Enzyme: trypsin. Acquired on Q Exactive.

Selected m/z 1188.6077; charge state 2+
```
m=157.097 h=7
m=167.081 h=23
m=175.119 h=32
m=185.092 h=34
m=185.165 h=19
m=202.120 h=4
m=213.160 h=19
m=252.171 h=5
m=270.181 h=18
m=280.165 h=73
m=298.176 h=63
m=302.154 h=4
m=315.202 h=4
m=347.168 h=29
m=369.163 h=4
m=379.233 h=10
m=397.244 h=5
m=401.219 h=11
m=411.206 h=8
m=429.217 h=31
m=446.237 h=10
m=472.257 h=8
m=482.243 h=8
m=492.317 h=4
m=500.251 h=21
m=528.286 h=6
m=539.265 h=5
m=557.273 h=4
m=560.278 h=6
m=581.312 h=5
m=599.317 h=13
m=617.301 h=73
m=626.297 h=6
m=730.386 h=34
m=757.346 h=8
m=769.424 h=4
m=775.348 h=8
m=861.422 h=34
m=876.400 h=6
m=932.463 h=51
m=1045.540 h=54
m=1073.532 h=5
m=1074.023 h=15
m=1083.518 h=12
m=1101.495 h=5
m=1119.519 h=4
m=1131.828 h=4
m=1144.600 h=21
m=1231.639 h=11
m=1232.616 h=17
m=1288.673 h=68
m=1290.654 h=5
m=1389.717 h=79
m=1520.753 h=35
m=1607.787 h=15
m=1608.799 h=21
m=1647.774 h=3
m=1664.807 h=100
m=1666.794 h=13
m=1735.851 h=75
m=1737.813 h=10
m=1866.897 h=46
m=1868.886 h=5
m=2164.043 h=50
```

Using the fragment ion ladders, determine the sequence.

The precursor is at m/z 1188.6077, its charge is 2+, and its neutral mass is 2375.201 Da.

y ions read from the C-terminal end; the starting point is water plus a proton (19.018):
y1 175.119: +156.101 = R
y3 347.168: +172.049 = a gap consistent with D + G
y4 446.237: +99.069 = V
y5 560.278: +114.041 = N
y6 617.301: +57.023 = G
y7 730.386: +113.085 = L/I
y8 861.422: +131.036 = M
y9 932.463: +71.041 = A
y10 1045.540: +113.077 = L/I
y11 1144.600: +99.060 = V
y12 1231.639: +87.039 = S
y13 1288.673: +57.034 = G
y14 1389.717: +101.044 = T
y15 1520.753: +131.036 = M
y16 1607.787: +87.034 = S
y17 1664.807: +57.020 = G
y18 1735.851: +71.044 = A
y19 1866.897: +131.046 = M
From the last y ion to the whole peptide (MH+): 509.31 = a gap that this step does not resolve

b series, N-terminal end first, starting from the mass of a proton (1.007):
b2 213.160: +212.153 = a gap consistent with L/I + V
b4 397.244: +184.084 = a gap consistent with P + S
b(n) 769.424: +372.180 = a gap that this step does not resolve
b(n) 1232.616: +463.192 = a gap that this step does not resolve

Given the precursor mass, the b ion at 397.244 and the y ion at 1866.897 break bonds that are 113.07 apart: L/I

So far the sequence reads [gap 212.153][gap 184.084]LMAGSMTGSVLAMLGNV[gap 172.049]R, with masses in place of the unread parts. Each L may be isoleucine.

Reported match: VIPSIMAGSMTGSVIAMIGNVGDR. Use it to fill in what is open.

VI weighs 212.152, for the gap of 212.153.
PS weighs 184.085, for the gap of 184.084.
GD weighs 172.048, for the gap of 172.049.
The whole peptide comes to 2375.201 Da, against 2375.201 measured.

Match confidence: firm
Peak labels: y1 = 175.12; y3 = 347.17; y4 = 446.24; y5 = 560.28; y6 = 617.30; y7 = 730.39; y8 = 861.42; y9 = 932.46; y10 = 1045.54; y11 = 1144.60; y12 = 1231.64; y13 = 1288.67; y14 = 1389.72; y15 = 1520.75; y16 = 1607.79; y17 = 1664.81; y18 = 1735.85; y19 = 1866.90; y22 = 2164.04; b2 = 213.16; b4 = 397.24; b8 = 769.42; b13 = 1232.62; y17-17 = 1647.77; y22-18^2 = 1073.53; y22-17^2 = 1074.02; b4-18 = 379.23; b5-18 = 492.32; a2 = 185.17; int(VG) = 157.10; int(PS-18) = 167.08; int(PS) = 185.09; int(IPS-18) = 280.17; int(IPS) = 298.18; int(MIG) = 302.15; int(PSIM) = 429.22; int(PSIMA) = 500.25; int(PSIMAG) = 557.27; y16 isotope = 1608.80